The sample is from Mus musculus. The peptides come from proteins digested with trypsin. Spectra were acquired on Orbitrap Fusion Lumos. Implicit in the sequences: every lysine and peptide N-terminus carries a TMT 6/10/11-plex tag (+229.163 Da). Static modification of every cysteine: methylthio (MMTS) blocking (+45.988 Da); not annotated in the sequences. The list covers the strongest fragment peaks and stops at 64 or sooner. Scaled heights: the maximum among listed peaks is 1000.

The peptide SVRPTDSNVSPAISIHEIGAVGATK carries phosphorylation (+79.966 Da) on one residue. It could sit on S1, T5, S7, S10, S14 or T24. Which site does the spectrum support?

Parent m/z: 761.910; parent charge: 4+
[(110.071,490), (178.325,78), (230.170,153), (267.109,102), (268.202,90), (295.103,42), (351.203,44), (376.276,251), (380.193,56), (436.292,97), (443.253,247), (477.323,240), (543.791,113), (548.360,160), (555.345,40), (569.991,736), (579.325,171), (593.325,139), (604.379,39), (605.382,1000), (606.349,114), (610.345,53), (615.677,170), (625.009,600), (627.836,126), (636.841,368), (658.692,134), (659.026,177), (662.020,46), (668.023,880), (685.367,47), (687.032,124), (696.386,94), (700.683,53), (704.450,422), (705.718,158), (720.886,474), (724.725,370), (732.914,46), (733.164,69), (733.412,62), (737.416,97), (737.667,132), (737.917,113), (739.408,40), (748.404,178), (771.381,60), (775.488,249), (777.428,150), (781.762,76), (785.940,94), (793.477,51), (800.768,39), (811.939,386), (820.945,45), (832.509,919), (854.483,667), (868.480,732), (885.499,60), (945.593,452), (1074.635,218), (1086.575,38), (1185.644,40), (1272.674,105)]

It sits on S14: SVRPTDSNVSPAIS(+79.97)IHEIGAVGATK. Judged by b10^2+ at 636.841, b12^2+ at 720.886 and b13^2+ at 777.428, the fit is to S14 and not to S10. Take b10^2+ at 636.841, b12^2+ at 720.886 and b13^2+ at 777.428: this evidence fits S14 and not S7. Putting the modification on S14 matches b6^2+ at 443.253, b10^2+ at 636.841 and b12^2+ at 720.886; putting it on T5 does not.

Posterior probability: 0.99
Assigned peaks: 376.276 [y1], 477.323 [y2], 548.360 [y3], 605.382 [y4], 704.450 [y5], 775.488 [y6], 832.509 [y7], 945.593 [y8], 1074.635 [y9], 606.349 [y10^2+], 885.499 [b6], 443.253 [b6^2+], 1086.575 [b8], 543.791 [b8^2+], 1185.644 [b9], 593.325 [b9^2+], 1272.674 [b10], 636.841 [b10^2+], 685.367 [b11^2+], 720.886 [b12^2+], 777.428 [b13^2+], 700.683 [b17^3+], 555.345 [b3-NH3], 868.480 [b6-NH3], 627.836 [b10-H2O^2+], 811.939 [b14-H3PO4^2+], 737.416 [parent-H3PO4^4+], 267.109 [int(HE)], 380.193 [int(IHE)], 110.071 [imm. H], 230.170 [tag ion], 737.667 [parent-H3PO4^4+ iso1], 737.917 [parent-H3PO4^4+ iso2]